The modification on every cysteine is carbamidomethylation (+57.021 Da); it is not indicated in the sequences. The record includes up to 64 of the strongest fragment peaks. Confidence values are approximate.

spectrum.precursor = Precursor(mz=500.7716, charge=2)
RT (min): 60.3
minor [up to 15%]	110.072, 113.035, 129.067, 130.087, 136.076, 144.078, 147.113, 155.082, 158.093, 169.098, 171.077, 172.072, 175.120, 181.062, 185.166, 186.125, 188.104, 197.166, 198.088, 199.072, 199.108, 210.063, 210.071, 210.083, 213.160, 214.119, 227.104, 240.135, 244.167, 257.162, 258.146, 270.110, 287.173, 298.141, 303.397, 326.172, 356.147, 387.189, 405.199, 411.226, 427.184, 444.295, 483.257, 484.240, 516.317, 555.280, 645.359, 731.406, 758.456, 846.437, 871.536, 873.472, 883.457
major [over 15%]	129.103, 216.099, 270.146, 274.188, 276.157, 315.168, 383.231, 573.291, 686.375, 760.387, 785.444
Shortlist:
- TNVLAPEEK | 0.99
Elemental formula: C43H73N11O16
Error: +5.0 ppm
Explained intensity: 64%
Taxon: Drosophila melanogaster
Measured neutral mass: 999.529 Da
Residues whose order the peaks leave open: T1-N2, A5-P6
Annotation: y1 = 147.11, y2 = 276.16, y3 = 405.20, y5 = 573.29, y6 = 686.38, y7 = 785.44, b2 = 216.10, b3 = 315.17, y1-H2O = 129.10, y1-NH3 = 130.09, y2-H2O = 258.15, y3-H2O = 387.19, y4-H2O = 484.24, y5-H2O = 555.28, b2-H2O = 198.09, b2-NH3 = 199.07, b3-NH3 = 298.14, b4-NH3 = 411.23, a2 = 188.10, a3 = 287.17, int AP = 169.10, int VL-CO = 185.17, int NV-CO = 186.13, int PE-CO = 199.11, int VL = 213.16, int NV = 214.12, int PE = 227.10, int PEE = 356.15, int APEE = 427.18
Likely interfering peptide: KLDEVIER, charge 2, m/z 501.29; its peaks: y1 = 175.12, y4 = 516.32, y5 = 645.36, y6 = 760.39, y7 = 873.47

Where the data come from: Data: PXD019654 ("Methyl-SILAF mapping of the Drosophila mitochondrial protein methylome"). Organism of origin: Drosophila melanogaster. Proteolysis: trypsin. The fragmentation method was HCD.